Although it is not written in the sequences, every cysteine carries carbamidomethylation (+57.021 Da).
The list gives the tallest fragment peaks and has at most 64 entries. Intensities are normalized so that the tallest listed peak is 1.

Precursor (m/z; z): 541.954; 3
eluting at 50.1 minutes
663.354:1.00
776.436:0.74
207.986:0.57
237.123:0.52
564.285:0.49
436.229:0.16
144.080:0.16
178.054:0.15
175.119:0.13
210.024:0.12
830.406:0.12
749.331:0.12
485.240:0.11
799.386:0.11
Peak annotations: y5 (663.354); y6 (776.436); a2 (237.123); y4 (564.285); y3 (436.229); y1 (175.119); b8-H2O (830.406)
First choice: TYGGIQEVIVQNFR
Confidence: highly likely
Also possible: none close
Modified residues: none | Cleavages seen: 5 of 13

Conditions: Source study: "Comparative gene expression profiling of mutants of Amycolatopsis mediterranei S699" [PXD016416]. Sample source (organism): Amycolatopsis mediterranei S699. For digestion, trypsin was used. Measurements were performed with Q Exactive as the instrument.